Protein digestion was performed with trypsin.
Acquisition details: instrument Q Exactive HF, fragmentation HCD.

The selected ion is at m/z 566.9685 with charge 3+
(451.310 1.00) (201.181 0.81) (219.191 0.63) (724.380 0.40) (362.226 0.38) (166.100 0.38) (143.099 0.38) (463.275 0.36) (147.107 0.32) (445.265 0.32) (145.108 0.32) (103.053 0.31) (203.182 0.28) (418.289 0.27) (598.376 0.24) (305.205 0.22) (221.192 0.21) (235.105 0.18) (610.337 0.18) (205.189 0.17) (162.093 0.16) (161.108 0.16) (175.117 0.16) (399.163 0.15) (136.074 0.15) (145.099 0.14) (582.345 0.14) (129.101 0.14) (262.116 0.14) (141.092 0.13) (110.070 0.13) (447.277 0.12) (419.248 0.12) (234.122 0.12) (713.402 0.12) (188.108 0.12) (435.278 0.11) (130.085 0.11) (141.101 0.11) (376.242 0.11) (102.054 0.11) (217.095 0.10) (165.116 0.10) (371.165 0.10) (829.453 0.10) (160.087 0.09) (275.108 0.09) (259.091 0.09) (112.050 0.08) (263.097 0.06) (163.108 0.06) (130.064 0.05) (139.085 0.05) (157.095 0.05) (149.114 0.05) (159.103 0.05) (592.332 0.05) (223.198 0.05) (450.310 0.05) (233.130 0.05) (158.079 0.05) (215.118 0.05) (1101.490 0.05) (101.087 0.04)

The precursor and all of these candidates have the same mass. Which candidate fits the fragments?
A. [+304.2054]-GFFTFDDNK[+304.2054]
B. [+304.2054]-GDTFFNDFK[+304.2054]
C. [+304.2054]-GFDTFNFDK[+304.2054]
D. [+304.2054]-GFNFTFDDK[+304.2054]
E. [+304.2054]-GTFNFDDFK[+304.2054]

Answer: E

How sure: confident, 99%
Peak identities: [(451.31, "y1"), (598.38, "y2"), (713.40, "y3"), (362.23, "b1"), (463.28, "b2"), (610.34, "b3"), (724.38, "b4"), (1101.49, "b7"), (445.27, "b2-H2O"), (592.33, "b3-H2O"), (435.28, "a2"), (582.35, "a3"), (305.21, "whole tag")]